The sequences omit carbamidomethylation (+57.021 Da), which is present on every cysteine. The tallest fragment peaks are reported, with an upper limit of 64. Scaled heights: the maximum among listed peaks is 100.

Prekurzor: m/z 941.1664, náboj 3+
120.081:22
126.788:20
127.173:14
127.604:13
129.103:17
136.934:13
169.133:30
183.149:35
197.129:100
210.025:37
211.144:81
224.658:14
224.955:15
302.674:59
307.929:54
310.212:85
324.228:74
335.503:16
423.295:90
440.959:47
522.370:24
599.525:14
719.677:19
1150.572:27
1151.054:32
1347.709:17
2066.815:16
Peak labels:
b2 197.129
b4 423.295
b3 310.212
int(PII) 324.228
a2 169.133
y20(2+) 1150.572
b5 522.370
Imm-F 120.081
y1-18 129.103
What it could be:
#1 VPIIVTGNDFSTLYAPLIRDGRM[+15.9949]EK | toss-up

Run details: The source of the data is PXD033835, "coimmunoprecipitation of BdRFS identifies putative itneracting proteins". Sampled organism(s): Brachypodium distachyon. The sample: material: leaf; health: healthy; extract: co-immunoprecipitation eluate, in-gel trypsin digest. The digest was prepared with trypsin. Which instrument? Q Exactive HF. Note that fragments of known charge are reported as if singly charged.